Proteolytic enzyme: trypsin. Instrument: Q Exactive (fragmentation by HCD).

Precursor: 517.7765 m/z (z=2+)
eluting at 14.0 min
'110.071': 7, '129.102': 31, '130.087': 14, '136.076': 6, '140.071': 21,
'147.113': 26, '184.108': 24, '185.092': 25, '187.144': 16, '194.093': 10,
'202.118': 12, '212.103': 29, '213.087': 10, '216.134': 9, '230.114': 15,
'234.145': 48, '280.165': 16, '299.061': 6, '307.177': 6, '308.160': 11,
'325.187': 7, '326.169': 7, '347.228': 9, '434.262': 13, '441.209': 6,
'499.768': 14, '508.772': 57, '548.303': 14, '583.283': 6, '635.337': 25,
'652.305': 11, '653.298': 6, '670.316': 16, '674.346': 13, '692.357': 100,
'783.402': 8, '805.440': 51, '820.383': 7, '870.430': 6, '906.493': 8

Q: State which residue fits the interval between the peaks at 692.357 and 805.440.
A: A difference of 113.083 is observed; it matches leucine or isoleucine (L/I), residue mass 113.084.

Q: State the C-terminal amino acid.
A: Lysine, K.

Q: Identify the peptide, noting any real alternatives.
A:
* QTLGSNSLSK (secure, 99%)

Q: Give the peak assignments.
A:
y1-18: 129.102
y1-17: 130.087
y1: 147.113
a2: 202.118
b2-18: 212.103
b2-17: 213.087
y2-18: 216.134
b2: 230.114
y2: 234.145
b3-18: 325.187
b3-17: 326.169
y3: 347.228
y4: 434.262
prec-18(2+): 508.772
y5: 548.303
b6-18: 583.283
y6: 635.337
b7-18: 670.316
y7-18: 674.346
y7: 692.357
b8-18: 783.402
y8: 805.440
b9-18: 870.430
y9: 906.493

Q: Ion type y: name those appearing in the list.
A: y1, y2, y3, y4, y5, y6, y7, y8 and y9.

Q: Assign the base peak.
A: m/z 692.357 is due to y7, that is, the last 7 residues (GSNSLSK), charge 1+.

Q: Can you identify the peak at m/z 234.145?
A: The ion observed at m/z 234.145 is y2. It represents the last 2 residues (SK), charge 1+.

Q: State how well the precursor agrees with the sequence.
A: The calculated value is m/z 517.7775, and the resulting error is -1.9 ppm.